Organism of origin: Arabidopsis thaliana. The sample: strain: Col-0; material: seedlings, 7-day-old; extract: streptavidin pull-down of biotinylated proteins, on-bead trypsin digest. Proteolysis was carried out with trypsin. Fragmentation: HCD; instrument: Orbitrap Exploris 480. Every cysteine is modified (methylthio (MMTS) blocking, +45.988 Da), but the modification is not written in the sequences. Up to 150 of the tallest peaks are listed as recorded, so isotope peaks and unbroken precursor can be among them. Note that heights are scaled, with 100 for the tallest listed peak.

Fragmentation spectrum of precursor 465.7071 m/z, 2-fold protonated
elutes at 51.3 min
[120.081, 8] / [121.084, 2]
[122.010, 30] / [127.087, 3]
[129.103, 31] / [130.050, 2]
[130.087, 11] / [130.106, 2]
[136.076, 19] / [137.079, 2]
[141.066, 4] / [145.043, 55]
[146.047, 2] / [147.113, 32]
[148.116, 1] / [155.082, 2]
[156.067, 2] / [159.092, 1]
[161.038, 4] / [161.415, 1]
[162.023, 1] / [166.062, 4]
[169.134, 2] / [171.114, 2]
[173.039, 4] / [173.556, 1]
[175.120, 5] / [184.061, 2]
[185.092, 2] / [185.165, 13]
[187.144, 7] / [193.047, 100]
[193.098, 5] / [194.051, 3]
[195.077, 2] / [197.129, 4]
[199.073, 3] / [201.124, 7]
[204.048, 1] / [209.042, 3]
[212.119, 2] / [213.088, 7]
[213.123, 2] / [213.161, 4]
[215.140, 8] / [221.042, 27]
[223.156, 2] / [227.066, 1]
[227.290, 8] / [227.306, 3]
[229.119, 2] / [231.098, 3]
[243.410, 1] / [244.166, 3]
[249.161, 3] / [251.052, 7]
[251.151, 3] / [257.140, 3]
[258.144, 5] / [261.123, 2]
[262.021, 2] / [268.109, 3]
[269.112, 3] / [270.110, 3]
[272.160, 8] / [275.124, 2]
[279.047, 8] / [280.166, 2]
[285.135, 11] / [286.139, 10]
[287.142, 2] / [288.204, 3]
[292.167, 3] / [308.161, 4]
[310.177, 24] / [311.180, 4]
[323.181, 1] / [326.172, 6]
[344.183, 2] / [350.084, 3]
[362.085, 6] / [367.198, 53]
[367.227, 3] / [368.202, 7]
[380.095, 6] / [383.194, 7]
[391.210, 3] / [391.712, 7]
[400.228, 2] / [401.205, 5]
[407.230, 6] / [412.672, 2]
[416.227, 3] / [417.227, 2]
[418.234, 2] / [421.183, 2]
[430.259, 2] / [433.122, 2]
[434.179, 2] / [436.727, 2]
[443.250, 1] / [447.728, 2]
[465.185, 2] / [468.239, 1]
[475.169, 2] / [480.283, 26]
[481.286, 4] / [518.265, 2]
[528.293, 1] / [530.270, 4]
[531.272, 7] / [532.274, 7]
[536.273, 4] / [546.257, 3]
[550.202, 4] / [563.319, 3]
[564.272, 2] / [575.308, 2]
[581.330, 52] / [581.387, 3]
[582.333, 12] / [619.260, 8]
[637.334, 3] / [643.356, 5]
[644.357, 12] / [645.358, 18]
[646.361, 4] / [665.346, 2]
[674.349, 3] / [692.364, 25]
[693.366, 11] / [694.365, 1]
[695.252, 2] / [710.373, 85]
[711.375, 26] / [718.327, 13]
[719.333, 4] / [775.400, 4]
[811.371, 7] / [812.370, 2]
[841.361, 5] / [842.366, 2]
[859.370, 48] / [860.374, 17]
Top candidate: ACETLGYK (99%)
Mods: only the fixed ones
Chemical formula: C39H63N9O13S2
Monoisotopic mass: 929.3987 Da
Mass error: +1.0 ppm
Matched intensity: 62%
Cleavages seen: 7 of 7
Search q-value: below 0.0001
Annotation:
193.047  a2
710.373  y6
367.198  y3
581.330  y5
859.370  y7
147.113  y1
129.103  y1-18
221.042  b2
711.375  y6 isotope
480.283  y4
692.364  y6-18
310.177  y2
136.076  imm(Y)
860.374  y7 isotope
582.333  y5 isotope
130.087  y1-17
693.366  y6-18 isotope
215.140  internal TL
279.047  internal CE
272.160  internal TLG
187.144  internal TL-28
213.088  internal ET-18
251.052  internal CE-28
368.202  y3 isotope
362.085  internal CET-18
326.172  internal ETL-18
380.095  internal CET
841.361  y7-18
401.205  internal ETLG
481.286  y4 isotope
197.129  internal TL-18
311.180  y2 isotope
350.084  b3
563.319  y5-18
231.098  internal ET
194.051  a2 isotope
292.167  y2-18
433.122  b4-18
171.114  internal LG
130.106  y1-18 isotope
344.183  internal ETL
421.183  y7-18^2+
842.366  y7-18 isotope
137.079  imm(Y) isotope
148.116  y1 isotope
694.365  y6-18 2nd isotope